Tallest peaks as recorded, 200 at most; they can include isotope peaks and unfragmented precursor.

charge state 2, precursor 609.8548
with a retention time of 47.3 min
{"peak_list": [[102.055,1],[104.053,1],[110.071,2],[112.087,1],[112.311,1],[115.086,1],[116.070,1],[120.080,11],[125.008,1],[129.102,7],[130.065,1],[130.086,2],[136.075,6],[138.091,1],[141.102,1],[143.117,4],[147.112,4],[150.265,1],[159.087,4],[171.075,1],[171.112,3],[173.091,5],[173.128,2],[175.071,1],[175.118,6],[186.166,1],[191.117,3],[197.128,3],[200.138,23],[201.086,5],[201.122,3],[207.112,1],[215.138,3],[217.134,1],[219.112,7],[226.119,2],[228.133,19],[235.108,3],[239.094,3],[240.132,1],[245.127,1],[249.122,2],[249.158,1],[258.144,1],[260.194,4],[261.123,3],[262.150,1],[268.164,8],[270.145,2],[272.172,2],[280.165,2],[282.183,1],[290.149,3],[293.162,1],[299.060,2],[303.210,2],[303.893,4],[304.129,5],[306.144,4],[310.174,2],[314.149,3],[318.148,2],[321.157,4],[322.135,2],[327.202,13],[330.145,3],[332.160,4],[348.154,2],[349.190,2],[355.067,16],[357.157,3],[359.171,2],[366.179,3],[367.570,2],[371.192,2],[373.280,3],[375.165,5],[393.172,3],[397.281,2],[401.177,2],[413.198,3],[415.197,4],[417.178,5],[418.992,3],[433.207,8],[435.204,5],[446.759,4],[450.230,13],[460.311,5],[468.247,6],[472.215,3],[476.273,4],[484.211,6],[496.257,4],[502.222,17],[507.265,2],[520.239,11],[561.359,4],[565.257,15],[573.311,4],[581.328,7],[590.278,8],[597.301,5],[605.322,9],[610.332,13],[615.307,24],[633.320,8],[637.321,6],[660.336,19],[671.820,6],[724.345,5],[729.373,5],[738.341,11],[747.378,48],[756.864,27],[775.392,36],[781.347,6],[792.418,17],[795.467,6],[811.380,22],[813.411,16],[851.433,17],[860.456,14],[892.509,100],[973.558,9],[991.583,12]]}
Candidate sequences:
  NLVPSFTSILK	near certain, 99%
Formula: C57H95N13O16; Calculated mass: 1217.7020 Da; Error: -5.7 ppm; Bonds covered: 8 of 10; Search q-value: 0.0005; Protein match: Clathrin/coatomer adaptor adaptin-like N-terminal domain-containing protein (PPAR00522_LOCUS12226, A0A7S0YEW2); Residues: 240-250; Measured neutral mass: 1217.695 Da
What each peak is: y8 (892.509), a2 (200.138), b2 (228.133), b3 (327.202), y9 (991.583), imm. F (120.080), internal PSFTS (520.239), y9-H2O (973.558), internal PSFT (433.207), internal PSFTSI (633.320), y1-H2O (129.102), y7 (795.467), y4 (460.311), y8 2+ (446.759), y2 (260.194), internal PSF (332.160), y1 (147.112), y5 (561.359), internal PSF-H2O (314.149), y3 (373.280), b3-NH3 (310.174), y1-NH3 (130.086)

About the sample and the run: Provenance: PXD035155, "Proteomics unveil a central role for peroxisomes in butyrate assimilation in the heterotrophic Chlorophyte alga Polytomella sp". Organism: Polytomella sp. SAG 198.80. The digestion used trypsin. Analysis was carried out on Q Exactive HF.